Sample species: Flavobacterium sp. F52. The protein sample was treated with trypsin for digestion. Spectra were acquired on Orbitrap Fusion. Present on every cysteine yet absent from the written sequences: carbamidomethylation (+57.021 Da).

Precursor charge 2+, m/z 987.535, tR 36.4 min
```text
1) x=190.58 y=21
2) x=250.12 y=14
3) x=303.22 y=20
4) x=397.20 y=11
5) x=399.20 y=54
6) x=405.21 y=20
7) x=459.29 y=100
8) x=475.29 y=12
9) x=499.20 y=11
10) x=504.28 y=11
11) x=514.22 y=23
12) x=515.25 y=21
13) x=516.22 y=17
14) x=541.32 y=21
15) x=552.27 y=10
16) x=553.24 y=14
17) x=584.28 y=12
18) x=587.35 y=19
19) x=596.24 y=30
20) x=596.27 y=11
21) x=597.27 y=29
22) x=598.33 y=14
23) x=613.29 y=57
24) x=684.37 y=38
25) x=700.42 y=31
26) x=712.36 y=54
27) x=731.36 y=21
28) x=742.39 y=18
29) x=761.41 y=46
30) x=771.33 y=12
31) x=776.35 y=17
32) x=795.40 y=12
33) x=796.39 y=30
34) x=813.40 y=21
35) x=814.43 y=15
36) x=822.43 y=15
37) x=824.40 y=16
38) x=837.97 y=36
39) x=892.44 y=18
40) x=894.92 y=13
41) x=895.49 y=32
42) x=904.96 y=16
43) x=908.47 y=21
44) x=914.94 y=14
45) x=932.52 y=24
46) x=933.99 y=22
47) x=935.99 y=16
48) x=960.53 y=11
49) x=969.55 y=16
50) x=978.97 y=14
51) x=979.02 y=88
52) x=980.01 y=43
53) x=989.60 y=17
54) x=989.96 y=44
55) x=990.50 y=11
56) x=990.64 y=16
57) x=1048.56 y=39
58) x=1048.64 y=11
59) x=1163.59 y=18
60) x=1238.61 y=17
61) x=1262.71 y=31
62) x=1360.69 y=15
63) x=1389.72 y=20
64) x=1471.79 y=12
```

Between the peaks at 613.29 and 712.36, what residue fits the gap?
For a gap of 99.07, the match is valine (V), with residue mass 99.07.

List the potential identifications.
  NANVDVVTIGQYLQPSKK, probability 0.99

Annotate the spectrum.
  459.29 y4
  979.02 parent-NH3++
  613.29 b6
  399.20 b4
  712.36 b7
  1048.56 y9
  837.97 y15++
  1262.71 y11
  700.42 y6
  796.39 b8-NH3
  514.22 b5
  813.40 b8
  908.47 b9-H2O
  405.21 QYL internal
  587.35 y5
  795.40 b8-H2O
  596.27 b6-NH3

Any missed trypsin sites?
Cleavage did not occur after K17; the total is 1.

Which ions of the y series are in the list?
y4, y5, y6, y9, y11 and y15.

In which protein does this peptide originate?
Lipoyl synthase (lipA, A0AAC9GJQ8, Flavobacterium anhuiense), residues 226 to 243.

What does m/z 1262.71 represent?
mz=1262.71; ion=y11; description=the last 11 residues (TIGQYLQPSKK), charge 1+